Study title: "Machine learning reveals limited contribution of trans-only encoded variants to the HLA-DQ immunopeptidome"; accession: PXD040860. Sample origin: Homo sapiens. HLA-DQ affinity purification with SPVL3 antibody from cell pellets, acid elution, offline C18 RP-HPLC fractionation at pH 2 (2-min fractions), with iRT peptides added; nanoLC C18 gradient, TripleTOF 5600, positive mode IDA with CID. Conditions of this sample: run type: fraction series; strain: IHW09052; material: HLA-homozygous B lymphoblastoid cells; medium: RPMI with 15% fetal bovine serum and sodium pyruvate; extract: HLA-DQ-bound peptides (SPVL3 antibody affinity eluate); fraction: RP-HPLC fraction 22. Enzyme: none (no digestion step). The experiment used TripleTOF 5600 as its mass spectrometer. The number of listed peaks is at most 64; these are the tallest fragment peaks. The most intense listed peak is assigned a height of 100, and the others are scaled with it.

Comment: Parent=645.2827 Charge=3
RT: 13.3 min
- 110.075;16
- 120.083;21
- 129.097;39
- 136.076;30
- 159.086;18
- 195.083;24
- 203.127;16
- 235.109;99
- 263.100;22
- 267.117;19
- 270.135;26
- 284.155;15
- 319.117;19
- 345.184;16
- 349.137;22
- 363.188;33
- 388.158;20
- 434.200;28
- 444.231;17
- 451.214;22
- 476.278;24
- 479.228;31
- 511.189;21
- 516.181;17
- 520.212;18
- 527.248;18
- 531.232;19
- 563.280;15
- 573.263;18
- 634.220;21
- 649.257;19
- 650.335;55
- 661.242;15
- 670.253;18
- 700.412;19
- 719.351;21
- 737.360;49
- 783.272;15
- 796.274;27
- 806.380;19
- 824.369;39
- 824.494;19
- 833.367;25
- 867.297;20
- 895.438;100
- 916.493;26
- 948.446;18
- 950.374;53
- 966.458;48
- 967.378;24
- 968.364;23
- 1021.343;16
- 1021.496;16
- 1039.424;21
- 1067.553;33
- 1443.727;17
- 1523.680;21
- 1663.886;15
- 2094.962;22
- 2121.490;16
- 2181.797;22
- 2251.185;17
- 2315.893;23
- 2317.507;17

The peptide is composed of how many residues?
18 residues.

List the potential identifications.
DFEQEM[Oxidation]ATAASSSSLEKS (confidence 0.99)

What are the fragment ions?
ion	m/z
y9	895.44
a2	235.11
y6	650.34
b8-H2O	950.37
y7	737.36
y10	966.46
y3	363.19
b6	796.27
y4	476.28
b8	968.36
b2	263.10
internal-SSSS	349.14
imm(F)	120.08
y7-H2O	719.35
b9	1039.42
y8-H2O	806.38
b5	649.26
y10-H2O	948.45
b4	520.21

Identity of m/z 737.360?
m/z 737.360, ion y7, the last 7 residues (SSSLEKS), charge 1+.

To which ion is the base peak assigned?
m/z 895.438 is labelled y9, which refers to the last 9 residues (ASSSSLEKS), charge 1+.